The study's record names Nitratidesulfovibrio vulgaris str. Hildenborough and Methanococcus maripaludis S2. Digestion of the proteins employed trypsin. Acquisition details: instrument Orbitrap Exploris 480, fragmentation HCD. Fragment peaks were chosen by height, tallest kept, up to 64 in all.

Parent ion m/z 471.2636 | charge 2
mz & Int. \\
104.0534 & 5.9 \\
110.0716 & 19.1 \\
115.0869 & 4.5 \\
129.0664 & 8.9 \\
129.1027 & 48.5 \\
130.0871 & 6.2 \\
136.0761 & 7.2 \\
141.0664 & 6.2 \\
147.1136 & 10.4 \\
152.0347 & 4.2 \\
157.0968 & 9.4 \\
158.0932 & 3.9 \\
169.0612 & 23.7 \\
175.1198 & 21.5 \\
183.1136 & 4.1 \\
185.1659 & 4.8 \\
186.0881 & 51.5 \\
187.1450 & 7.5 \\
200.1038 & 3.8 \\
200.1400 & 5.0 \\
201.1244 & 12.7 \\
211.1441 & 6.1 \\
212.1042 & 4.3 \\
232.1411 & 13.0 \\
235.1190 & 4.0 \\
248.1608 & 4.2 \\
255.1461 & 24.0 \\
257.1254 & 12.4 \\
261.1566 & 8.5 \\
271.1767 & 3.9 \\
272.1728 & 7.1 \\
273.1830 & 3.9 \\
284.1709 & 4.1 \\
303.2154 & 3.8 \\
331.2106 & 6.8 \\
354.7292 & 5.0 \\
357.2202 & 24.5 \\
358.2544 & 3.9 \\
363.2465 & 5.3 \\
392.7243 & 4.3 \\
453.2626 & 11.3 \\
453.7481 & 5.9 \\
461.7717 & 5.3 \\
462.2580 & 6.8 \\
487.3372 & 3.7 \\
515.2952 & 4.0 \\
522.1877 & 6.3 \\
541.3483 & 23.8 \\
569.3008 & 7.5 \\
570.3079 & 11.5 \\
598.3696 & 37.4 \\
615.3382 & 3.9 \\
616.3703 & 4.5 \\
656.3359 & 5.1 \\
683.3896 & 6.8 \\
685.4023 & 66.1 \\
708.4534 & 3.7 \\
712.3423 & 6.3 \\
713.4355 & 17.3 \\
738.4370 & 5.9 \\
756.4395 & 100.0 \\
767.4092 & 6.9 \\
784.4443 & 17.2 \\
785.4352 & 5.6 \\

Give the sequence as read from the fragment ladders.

The precursor ion at m/z 471.2636 carries charge 2+, so its neutral mass is 940.513 Da.

The y ions, taken from the C-terminus, build up from water plus a proton (19.018):
y1 175.1198: +156.1020 = R
y2 232.1411: +57.0213 = G
y3 331.2106: +99.0695 = V
y5 541.3483: +210.1377 = maybe L/I + P; order not shown
y6 598.3696: +57.0213 = G
y7 685.4023: +87.0327 = S
y8 756.4395: +71.0372 = A
Interval from the last y ion to the full peptide (MH+): 185.08 = maybe A + N, or G + Q; order not shown

b ions: N-terminus first, starting mass one proton (1.007):
b2 186.0881: +185.0808 = maybe A + N, or G + Q; order not shown
b3 257.1254: +71.0373 = A
b 767.4092: +510.2838 = residues not identified by this step
MH+ - H2O - last b ion: 156.10 = R

Partial sequence: [185.0808]ASG[210.1377]VGR.

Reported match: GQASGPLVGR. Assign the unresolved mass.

The gap of 185.0808 is GQ, calculated 185.080.
The gap of 210.1377 is PL, calculated 210.137.
The whole peptide comes to 940.509 Da, against 940.513 measured.

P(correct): 99%
Assignments:
- 129.1027: int VG-CO
- 157.0968: int VG
- 158.0932: a2+
- 169.0612: b2-NH3+
- 175.1198: y1+
- 186.0881: b2+
- 200.1038: int QA
- 211.1441: int PL
- 232.1411: y2+
- 257.1254: b3+
- 271.1767: y5++
- 331.2106: y3+
- 462.2580: prec-H2O++
- 541.3483: y5+
- 598.3696: y6+
- 685.4023: y7+
- 756.4395: y8+
- 767.4092: b9+